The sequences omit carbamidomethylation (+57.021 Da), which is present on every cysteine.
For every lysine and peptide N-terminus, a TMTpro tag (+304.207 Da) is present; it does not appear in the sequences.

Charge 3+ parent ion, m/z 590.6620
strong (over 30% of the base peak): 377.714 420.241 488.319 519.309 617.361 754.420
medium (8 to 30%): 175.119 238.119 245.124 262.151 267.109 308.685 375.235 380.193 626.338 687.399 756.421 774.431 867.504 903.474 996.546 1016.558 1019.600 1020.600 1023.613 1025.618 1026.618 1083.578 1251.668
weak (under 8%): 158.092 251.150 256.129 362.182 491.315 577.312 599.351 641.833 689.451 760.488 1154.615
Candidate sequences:
  DVPASELHELLSR, 99%
Molecular formula: C71[13C]7H129N19[15N]2O25
Mass error: -0.1 ppm
Share of listed intensity explained: 87%
Cleavages seen: 12 of 12
Protein match: Serine/threonine-protein phosphatase 2A 56 kDa regulatory subunit beta isoform (Ppp2r5b, Q80W83)
Location: 67-79
Species: Rattus norvegicus
Neutral mass: 1768.964 Da
Order not fixed by the main ion series: none
Explained peaks:
y_1-NH3	158.092
y_1	175.119
internal PAS-H2O	238.119
y_2-NH3	245.124
internal LH	251.150
internal PAS	256.129
y_2	262.151
internal HE	267.109
internal ELH-H2O	362.182
y_3	375.235
y_6++	377.714
internal ELH	380.193
b_1	420.241
y_4	488.319
a_2	491.315
b_2	519.309
b_8++	577.312
y_5-H2O	599.351
y_5	617.361
y_11++	626.338
b_9++	641.833
b_4	687.399
y_6	754.420
b_5-H2O	756.421
b_5	774.431
y_7	867.504
b_6	903.474
y_8	996.546
b_7	1016.558
y_9	1083.578
y_10	1154.615
y_11	1251.668

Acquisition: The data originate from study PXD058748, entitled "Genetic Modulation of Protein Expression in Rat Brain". The sample is from Rattus norvegicus. Enzymatic digestion was performed using trypsin. Tandem mass spectra were obtained on Orbitrap Fusion by means of HCD fragmentation.